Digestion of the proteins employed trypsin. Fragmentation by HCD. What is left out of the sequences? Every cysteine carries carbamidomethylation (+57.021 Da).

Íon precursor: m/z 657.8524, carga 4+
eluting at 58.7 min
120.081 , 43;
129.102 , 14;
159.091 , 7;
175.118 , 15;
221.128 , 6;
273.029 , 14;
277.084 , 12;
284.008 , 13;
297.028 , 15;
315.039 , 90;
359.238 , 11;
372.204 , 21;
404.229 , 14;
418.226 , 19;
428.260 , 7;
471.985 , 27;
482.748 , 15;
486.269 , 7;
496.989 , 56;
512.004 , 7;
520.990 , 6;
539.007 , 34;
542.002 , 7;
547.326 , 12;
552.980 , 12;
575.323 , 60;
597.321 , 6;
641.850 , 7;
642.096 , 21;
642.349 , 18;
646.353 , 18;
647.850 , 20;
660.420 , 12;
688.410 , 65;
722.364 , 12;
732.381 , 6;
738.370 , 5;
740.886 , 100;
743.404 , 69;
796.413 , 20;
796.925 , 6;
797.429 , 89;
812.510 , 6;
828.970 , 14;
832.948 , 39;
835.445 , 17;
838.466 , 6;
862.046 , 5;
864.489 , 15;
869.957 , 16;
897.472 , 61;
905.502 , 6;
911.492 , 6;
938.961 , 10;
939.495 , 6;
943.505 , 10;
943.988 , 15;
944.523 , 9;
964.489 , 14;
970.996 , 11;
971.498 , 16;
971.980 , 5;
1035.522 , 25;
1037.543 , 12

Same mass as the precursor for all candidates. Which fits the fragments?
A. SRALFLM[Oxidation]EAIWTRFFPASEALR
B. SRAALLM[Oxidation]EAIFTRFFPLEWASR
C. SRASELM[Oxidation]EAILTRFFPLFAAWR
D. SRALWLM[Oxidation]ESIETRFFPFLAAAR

Option A, SRALFLM[Oxidation]EAIWTRFFPASEALR. Match counts for b and y ions: 23 for A, 2 for B, 1 for C and 2 for D.

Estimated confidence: fairly high, 90%
Marked peaks:
* 175.118 = y1
* 359.238 = y3
* 646.353 = y6
* 743.404 = y7
* 372.204 = y7 2+
* 1037.543 = y9
* 597.321 = y10 2+
* 647.850 = y11 2+
* 740.886 = y12 2+
* 797.429 = y13 2+
* 832.948 = y14 2+
* 897.472 = y15 2+
* 970.996 = y16 2+
* 428.260 = b4
* 575.323 = b5
* 688.410 = b6
* 835.445 = b7
* 418.226 = b7 2+
* 964.489 = b8
* 482.748 = b8 2+
* 1035.522 = b9
* 796.413 = b13 2+
* 869.957 = b14 2+
* 732.381 = y12-NH3 2+
* 660.420 = a6
* 641.850 = parent-CH4SO 4+
* 277.084 = internal-M[Oxidation]E
* 120.081 = imm. F
* 159.091 = imm. W
* 971.498 = y16 2+ isotope